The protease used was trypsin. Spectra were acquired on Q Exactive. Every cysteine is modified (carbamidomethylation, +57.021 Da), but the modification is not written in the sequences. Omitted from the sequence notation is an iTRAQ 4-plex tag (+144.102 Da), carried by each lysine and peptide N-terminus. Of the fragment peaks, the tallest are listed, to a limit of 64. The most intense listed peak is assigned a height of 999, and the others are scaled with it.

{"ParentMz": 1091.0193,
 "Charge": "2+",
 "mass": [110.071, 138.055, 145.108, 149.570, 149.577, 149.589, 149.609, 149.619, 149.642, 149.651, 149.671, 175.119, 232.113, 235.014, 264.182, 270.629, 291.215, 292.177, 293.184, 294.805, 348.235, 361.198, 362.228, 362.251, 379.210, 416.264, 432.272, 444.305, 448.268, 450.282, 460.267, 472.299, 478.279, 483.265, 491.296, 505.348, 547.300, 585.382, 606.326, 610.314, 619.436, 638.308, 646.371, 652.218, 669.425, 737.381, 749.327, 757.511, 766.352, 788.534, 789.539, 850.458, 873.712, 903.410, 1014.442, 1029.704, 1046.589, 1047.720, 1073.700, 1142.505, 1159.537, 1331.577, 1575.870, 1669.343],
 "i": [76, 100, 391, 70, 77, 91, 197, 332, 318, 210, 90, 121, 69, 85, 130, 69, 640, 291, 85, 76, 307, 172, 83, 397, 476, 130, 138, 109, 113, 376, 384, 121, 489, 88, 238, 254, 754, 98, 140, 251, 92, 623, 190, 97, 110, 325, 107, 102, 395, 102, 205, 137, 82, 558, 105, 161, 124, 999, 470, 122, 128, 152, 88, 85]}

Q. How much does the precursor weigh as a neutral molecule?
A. 2180.024 Da, the result of (m/z minus 1.00728) times 2.

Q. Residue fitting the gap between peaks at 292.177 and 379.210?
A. For a gap of 87.033, the match is serine (S), with residue mass 87.032.

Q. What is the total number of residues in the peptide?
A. Residues: 16.

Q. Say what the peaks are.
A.
mz,ion
291.22,y1
362.25,y2
491.30,y3
606.33,y4
766.35,y5
903.41,y6
1159.54,y8
1331.58,y10
292.18,b1
379.21,b2
478.28,b3
638.31,b4
737.38,b5
850.46,b6
749.33,y5-NH3
1014.44,y7-NH3
1142.51,y8-NH3
361.20,b2-H2O
460.27,b3-H2O
264.18,a1
450.28,a3
610.31,a4
110.07,imm. H
145.11,cleaved tag

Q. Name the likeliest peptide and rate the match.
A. FSVCVLGDQQHCDEAK (high, 99%)

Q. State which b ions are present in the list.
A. b1, b2, b3, b4, b5 and b6.